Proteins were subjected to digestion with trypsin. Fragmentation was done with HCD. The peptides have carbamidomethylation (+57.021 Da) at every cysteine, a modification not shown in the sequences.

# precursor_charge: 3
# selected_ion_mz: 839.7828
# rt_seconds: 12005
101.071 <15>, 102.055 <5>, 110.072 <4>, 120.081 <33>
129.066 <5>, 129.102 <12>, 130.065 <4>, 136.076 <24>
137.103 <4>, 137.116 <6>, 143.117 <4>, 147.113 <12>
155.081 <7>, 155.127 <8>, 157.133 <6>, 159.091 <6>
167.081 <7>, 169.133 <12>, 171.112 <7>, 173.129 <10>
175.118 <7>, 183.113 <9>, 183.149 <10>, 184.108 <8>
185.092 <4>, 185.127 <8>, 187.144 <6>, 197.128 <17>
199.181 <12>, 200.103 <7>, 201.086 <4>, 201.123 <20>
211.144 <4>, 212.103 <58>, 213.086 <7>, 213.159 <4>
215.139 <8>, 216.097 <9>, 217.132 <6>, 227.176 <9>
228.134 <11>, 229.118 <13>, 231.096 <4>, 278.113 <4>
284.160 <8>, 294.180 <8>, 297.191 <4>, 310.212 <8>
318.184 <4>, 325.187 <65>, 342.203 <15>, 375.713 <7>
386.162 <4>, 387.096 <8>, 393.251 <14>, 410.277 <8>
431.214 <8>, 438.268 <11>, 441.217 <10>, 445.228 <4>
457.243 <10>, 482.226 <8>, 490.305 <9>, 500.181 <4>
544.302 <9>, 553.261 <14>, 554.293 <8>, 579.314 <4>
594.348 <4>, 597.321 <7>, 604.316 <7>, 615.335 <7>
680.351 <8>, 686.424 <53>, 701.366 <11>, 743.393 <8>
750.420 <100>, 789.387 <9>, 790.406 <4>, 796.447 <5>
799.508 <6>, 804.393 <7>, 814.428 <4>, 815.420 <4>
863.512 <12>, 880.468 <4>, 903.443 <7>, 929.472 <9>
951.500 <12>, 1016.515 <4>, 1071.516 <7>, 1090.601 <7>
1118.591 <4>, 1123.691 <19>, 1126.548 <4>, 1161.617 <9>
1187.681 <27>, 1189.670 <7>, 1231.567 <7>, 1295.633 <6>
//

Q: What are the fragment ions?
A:
| m/z | ion |
|---|---|
| 101.07 | imm. Q |
| 102.06 | imm. E |
| 120.08 | imm. F |
| 129.10 | y1-H2O |
| 147.11 | y1 |
| 173.13 | a2 |
| 183.11 | b2-H2O |
| 201.12 | b2 |
| 284.16 | b3-H2O |
| 294.18 | y2 |
| 310.21 | internal IPV |
| 325.19 | internal QVP |
| 375.71 | y6²⁺ |
| 431.21 | b4 |
| 438.27 | internal PNLI |
| 441.22 | y3 |
| 445.23 | internal TTEL |
| 490.31 | y4-CH4SO |
| 544.30 | b5 |
| 554.29 | y4 |
| 594.35 | y10²⁺ |
| 597.32 | b6-H2O |
| 604.32 | internal PVLM[Oxidation]F |
| 615.34 | b6 |
| 686.42 | y6-CH4SO |
| 743.39 | b7 |
| 750.42 | y6 |
| 799.51 | y7-CH4SO |
| 814.43 | b8 |
| 863.51 | y7 |
| 929.47 | b9 |
| 1123.69 | y10-CH4SO |
| 1187.68 | y10 |
| 1231.57 | b12 |

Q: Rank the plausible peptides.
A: VTTELAQADSSQVPNLIPVLM[Oxidation]FK
Match confidence: very high, 99%
Next best: none in contention

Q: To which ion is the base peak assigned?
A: m/z 750.420 is labelled y6, which refers to the last 6 residues (PVLMFK), charge 1+.

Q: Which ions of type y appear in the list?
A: y1, y2, y3, y4, y6, y7 and y10.

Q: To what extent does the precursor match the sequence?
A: The error is +2.8 ppm, given a calculated m/z of 839.7805.

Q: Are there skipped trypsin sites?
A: It has none.